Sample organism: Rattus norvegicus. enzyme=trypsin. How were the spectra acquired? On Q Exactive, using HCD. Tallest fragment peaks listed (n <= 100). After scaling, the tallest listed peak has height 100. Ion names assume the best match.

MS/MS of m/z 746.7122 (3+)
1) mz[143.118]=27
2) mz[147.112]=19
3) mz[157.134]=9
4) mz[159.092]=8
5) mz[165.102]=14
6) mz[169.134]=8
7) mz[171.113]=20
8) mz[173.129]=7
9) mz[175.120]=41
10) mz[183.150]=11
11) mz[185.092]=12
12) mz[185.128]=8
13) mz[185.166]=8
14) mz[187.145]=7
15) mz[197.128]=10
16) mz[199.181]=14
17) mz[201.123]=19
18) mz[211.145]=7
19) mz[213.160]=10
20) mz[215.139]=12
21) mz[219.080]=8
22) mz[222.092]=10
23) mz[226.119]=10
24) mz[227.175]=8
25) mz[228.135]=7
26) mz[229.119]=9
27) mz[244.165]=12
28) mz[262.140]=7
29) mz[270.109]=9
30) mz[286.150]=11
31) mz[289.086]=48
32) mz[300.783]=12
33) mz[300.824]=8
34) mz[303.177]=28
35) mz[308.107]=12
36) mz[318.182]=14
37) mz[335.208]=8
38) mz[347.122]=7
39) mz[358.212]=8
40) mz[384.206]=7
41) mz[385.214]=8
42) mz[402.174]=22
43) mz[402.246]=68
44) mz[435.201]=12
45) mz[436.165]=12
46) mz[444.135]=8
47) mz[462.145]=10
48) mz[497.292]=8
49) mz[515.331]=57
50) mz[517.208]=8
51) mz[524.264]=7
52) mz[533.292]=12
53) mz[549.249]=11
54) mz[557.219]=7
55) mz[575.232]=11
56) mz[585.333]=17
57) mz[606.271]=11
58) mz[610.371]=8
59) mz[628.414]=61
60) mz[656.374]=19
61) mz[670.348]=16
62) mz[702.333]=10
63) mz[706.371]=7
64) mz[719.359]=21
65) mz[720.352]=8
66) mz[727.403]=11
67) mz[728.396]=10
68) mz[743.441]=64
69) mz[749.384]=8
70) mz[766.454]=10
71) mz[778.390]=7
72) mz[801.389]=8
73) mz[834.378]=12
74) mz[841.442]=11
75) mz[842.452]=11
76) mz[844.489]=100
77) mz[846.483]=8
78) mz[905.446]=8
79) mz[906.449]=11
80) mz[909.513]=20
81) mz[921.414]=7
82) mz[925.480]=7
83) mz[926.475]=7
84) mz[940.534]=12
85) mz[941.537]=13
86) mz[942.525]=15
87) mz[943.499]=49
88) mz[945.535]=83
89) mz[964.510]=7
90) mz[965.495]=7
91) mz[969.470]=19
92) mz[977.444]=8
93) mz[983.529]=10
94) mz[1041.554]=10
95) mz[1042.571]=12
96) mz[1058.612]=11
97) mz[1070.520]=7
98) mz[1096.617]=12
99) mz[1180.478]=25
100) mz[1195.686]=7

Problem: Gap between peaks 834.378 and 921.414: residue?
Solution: Here the gap is 87.036, a match for serine (S) with its residue mass of 87.032.

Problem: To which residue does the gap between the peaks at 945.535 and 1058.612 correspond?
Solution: Delta = 113.077; match: leucine or isoleucine (L/I) (residue mass 113.084).

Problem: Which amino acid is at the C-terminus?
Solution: R (arginine).

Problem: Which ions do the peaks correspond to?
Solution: 143.118 a_2 | 171.113 b_2 | 175.120 y_1 | 185.166 int IV-CO | 187.145 int LT-CO | 197.128 int LT-H2O | 199.181 int LI-CO | 201.123 int ID-CO | 213.160 int IV | 215.139 int LT | 227.175 int LI | 228.135 int VQ | 229.119 int ID | 286.150 y_2-NH3 | 303.177 y_2 | 308.107 int FC(cam) | 318.182 b_3 | 347.122 int DSGS | 402.246 y_3 | 436.165 int FC(cam)Q | 515.331 y_4 | 517.208 int C(cam)QID | 549.249 int IFC(cam)Q | 606.271 b_5 | 628.414 y_5 | 702.333 b_6-NH3 | 719.359 b_6 | 743.441 y_6 | 834.378 b_7 | 844.489 y_7 | 921.414 b_8 | 945.535 y_8 | 1058.612 y_9

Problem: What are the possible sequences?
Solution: GIFC(cam)QIDSGSDLTTDLIVQR (prob. 0.90)
Apparently also in the isolation window: VFHLLGVDTLVVTNAAGGLNPK (3+), giving 147.112 y_1 | 244.165 y_2 | 384.206 b_3 | 585.333 y_6 | 610.371 b_5 | 656.374 y_7